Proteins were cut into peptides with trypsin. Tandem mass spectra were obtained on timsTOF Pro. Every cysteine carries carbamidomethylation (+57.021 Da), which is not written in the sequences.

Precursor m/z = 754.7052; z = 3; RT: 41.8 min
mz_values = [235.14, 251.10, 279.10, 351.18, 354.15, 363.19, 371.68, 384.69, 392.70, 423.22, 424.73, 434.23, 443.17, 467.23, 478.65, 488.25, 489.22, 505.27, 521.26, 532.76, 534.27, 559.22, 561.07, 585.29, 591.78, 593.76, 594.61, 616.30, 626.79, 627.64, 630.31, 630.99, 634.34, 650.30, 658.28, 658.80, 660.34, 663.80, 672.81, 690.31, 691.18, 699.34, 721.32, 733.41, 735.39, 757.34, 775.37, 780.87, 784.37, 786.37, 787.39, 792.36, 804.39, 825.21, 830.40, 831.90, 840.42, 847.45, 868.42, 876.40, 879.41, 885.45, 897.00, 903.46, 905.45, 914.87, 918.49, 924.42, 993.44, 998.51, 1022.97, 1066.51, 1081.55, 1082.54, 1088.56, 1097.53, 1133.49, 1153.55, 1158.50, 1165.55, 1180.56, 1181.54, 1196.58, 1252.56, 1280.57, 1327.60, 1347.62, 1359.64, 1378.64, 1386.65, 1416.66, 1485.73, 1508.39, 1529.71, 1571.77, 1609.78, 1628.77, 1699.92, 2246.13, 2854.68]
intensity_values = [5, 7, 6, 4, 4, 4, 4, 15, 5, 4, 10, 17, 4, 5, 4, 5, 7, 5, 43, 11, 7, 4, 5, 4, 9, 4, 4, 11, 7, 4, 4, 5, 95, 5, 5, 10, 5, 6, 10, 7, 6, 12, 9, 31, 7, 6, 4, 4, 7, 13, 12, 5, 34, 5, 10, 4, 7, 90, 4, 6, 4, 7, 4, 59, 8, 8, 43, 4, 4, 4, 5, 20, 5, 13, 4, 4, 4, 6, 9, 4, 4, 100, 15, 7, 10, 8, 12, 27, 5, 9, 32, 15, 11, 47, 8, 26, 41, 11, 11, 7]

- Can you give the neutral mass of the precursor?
  Mass (neutral) 2261.094 Da, computed as (m/z − 1.00728) × 3.

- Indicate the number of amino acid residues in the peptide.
  20 residues long.

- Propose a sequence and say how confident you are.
  KPDFQTSVYDYANVLSASEK [99%]

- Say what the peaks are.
  251.10 int. YD-CO
279.10 int. YD
363.19 y3
434.23 y4
488.25 b4
521.26 y5
532.76 y10-NH3²⁺
616.30 b5
634.34 y6
663.80 b11-H2O²⁺
672.81 b11²⁺
699.34 b6-H2O
733.41 y7
786.37 b7-H2O
804.39 b7
847.45 y8
879.41 y16-NH3²⁺
885.45 b8-H2O
903.46 b8
918.49 y9
1066.51 b9
1081.55 y10
1153.55 a10
1181.54 b10
1196.58 y11
1327.60 b11-NH3
1359.64 y12
1529.71 b13
1628.77 b14

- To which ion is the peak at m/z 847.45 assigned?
  Peak at m/z 847.45, assigned y8: the last 8 residues (NVLSASEK), charge 1+.

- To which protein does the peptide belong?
  TPM domain-containing protein (SAMN05444388_113104, A0A1M5UDL9), residues 39 to 58.

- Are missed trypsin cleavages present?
  Zero missed sites.